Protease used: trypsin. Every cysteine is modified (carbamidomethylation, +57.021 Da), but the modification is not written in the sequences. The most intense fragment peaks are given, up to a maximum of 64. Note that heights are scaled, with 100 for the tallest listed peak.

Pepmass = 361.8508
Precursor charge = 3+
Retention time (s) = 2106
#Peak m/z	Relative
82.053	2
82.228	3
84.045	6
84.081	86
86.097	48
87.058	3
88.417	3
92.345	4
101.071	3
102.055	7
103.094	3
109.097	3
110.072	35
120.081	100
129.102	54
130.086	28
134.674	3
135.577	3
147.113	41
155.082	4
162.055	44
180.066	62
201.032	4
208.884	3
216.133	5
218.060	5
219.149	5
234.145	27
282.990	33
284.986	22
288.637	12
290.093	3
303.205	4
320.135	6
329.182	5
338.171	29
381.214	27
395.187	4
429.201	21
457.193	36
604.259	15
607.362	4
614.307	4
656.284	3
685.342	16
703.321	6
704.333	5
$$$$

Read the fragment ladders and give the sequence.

The precursor sits at m/z 361.8508 with charge 3+, so the neutral mass is 1082.531 Da.

y series read C-terminus first; origin at water plus a proton (19.018):
y1 147.113: +128.095 = K
y2 234.145: +87.032 = S
y3 381.214: +147.069 = F
Remaining mass between the last y ion and MH+: 702.32 = residues left unassigned

b series, N-terminal residue first, counted from a proton (1.007):
b? 320.135: +319.128 = residues left unassigned
b? 457.193: +137.058 = H
b? 604.259: +147.066 = F
b? 703.321: +99.062 = V
What remains between the final b ion and the whole peptide (MH+, less water)? 362.21 = residues left unassigned

So far the sequence reads <gap 319.128>HFVFSK, with masses in place of the unread parts.

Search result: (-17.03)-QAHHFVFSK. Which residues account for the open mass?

Gap 319.128 -> (-17.03)-QAH (319.128)
The whole peptide comes to 1082.530 Da, against 1082.531 measured.

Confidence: confident, 99%
Annotated peaks: 120.081 imm F; 84.081 imm K-17; 129.102 y1-18; 147.113 y1; 457.193 b4; 110.072 imm H; 130.086 y1-17; 381.214 y3; 234.145 y2; 429.201 a4; 604.259 b5; 320.135 b3; 703.321 b6; 84.045 a1; 216.133 y2-18; 155.082 a2; 101.071 imm Q